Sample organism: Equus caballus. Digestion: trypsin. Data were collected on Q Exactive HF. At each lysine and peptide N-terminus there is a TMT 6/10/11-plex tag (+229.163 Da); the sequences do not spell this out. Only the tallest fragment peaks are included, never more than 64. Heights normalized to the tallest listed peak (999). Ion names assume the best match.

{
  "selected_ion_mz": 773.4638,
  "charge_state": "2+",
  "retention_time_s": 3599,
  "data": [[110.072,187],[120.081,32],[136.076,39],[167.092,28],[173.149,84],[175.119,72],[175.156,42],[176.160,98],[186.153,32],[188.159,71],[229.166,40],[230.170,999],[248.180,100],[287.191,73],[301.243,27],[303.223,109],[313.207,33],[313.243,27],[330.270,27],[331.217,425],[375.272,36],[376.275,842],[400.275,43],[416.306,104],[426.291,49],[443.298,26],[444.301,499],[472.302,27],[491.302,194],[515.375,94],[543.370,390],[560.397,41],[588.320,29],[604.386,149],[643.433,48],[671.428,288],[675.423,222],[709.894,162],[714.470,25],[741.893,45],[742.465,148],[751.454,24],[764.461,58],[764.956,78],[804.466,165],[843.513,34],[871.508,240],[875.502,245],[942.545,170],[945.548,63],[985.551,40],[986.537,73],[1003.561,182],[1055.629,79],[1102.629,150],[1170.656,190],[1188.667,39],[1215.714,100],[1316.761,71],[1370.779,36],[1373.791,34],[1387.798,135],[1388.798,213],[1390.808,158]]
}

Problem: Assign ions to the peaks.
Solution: y1+ +K = 376.275; y2+ +D = 491.302; y3+ +L = 604.386; y4+ +A = 675.423; y5+ +E = 804.466; y6+ +A = 875.502; y7+ +Q = 1003.561; y8+ +V = 1102.629; y9+ +L = 1215.714; b1+ +T = 331.217; b2+ +L = 444.301; b3+ +V = 543.370; b4+ +Q = 671.428; b5+ +A = 742.465; b6+ +E = 871.508; b7+ +A = 942.545; b8+ +L = 1055.629; b9+ +D = 1170.656; y7-H2O+ = 985.551; y7-NH3+ = 986.537; b2-H2O+ = 426.291; a1+ = 303.223; a2+ = 416.306; a3+ = 515.375; a4+ = 643.433; a5+ = 714.470; a6+ = 843.513; precursor-H2O++ = 764.461; precursor-NH3++ = 764.956; cleaved tag = 230.170

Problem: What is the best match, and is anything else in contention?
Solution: TLVQAEALDK
P(correct): 99%

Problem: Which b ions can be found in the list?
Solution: b1, b2, b3, b4, b5, b6, b7, b8 and b9.

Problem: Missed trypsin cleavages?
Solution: None were missed.